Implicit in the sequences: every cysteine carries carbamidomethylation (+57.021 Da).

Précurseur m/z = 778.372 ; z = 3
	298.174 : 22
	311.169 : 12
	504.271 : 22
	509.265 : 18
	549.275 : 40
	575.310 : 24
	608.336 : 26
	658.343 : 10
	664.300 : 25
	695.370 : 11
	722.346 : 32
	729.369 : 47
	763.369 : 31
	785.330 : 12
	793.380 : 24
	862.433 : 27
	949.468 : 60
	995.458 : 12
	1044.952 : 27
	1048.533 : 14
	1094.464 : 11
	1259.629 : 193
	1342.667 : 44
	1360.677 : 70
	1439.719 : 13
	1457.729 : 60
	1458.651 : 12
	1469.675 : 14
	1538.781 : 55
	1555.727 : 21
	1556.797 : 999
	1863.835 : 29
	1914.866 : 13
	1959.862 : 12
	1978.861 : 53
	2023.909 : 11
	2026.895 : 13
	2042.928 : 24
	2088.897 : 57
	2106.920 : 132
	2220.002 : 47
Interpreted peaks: [(2106.920, "y(19)"), (2088.897, "y(19)-H2O"), (1978.861, "y(18)"), (729.369, "b(6)-NH3"), (2220.002, "y(20)"), (722.346, "y(7)"), (1863.835, "y(17)"), (1044.952, "y(19)-H2O++"), (575.310, "y(6)"), (2042.928, "y(19)-CH4SO"), (793.380, "y(8)"), (504.271, "y(5)"), (1469.675, "b(12)"), (1914.866, "y(18)-CH4SO"), (1458.651, "y(14)"), (1094.464, "y(11)"), (658.343, "y(7)-CH4SO")]
Leading candidate: ILQDYIEHQVDDAAM[Oxidation]ASAAQK
P(correct): 99%
Elemental formula: C99H157N27O36S
Calculated mass: 2332.1005 Da
Matched intensity: 24%
Cleavages seen: 11 of 20
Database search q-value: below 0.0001
Measured neutral mass: 2332.094 Da
Further peaks fit a co-eluting peptide: VPTPNVSVVDLTCR (2+, m/z 778.90): b(3) 298.174, b(5) 509.265, y(4) 549.275, b(6) 608.336, y(5) 664.300, b(7) 695.370, y(6) 763.369, y(7) 862.433, y(8) 949.468, y(9) 1048.533, y(11) 1259.629, y(12) 1360.677, y(13) 1457.729

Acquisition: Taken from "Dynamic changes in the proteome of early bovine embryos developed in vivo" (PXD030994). Sample origin: Bos taurus. Embryo pools lysed, reduced, alkylated and Trypsin/LysC digested with PreOmics iST kit; one embryo-equivalent (~300 ng) on Aurora C18 nanoLC column, 120 min gradient, timsTOF Pro DDA-PASEF; spectral counting quantification. Conditions of this sample: strain: Holstein (donor dams); material: pooled embryos; setting: developed in vivo; time: blastocyst. The protein sample was treated with trypsin for digestion. MS/MS acquired on timsTOF Pro.